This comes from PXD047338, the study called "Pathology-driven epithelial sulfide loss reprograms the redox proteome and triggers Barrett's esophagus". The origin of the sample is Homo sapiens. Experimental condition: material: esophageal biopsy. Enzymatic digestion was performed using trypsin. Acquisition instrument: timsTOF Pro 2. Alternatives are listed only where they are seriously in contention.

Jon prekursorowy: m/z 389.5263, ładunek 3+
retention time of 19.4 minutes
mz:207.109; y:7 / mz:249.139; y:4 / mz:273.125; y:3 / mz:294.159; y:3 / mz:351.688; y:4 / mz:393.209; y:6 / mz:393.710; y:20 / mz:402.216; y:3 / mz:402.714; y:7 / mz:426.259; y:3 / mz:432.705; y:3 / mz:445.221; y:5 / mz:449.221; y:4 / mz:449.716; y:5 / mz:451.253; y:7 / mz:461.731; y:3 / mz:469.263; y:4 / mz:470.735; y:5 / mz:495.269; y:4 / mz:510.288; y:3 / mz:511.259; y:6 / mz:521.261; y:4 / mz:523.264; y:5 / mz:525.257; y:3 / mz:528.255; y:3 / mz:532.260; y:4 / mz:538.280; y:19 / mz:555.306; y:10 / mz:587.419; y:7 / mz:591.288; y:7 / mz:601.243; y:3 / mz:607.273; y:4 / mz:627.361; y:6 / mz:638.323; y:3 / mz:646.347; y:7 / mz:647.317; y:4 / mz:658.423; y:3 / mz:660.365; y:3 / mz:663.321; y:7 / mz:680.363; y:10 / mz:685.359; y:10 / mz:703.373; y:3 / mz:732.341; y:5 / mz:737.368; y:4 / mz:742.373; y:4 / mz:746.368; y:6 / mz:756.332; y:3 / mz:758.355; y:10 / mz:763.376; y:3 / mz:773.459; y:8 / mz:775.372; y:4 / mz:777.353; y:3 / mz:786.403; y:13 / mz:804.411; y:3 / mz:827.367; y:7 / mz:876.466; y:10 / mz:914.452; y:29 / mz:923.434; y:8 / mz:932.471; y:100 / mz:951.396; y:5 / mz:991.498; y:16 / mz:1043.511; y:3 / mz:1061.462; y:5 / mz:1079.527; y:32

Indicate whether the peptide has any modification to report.
No, none to report.

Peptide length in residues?
The peptide is 9 residues long.

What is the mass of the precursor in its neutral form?
Using (m/z − 1.00728) × 3, the mass is 1165.557 Da.

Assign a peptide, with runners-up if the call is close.
SFETFSHRR
Confidence: almost certain

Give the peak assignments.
{"207.11": "a(2)", "351.69": "y(5)^2", "393.21": "y(6)-H2O^2", "393.71": "y(6)-NH3^2", "402.22": "y(6)^2", "451.25": "y(3)-NH3", "538.28": "y(4)-NH3", "555.31": "y(4)", "685.36": "y(5)-NH3", "786.40": "y(6)-NH3", "914.45": "y(7)-H2O", "932.47": "y(7)", "1079.53": "y(8)"}

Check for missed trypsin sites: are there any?
The chain stayed uncut after R8, which makes 1.

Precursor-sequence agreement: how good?
The computed m/z is 389.5282; the error is therefore -4.9 ppm.

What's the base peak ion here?
m/z 932.471 = y(7); the last 7 residues (ETFSHRR), charge 1+.

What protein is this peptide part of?
Aldehyde dehydrogenase, dimeric NADP-preferring (ALDH3A1, P30838), residues 418 to 426.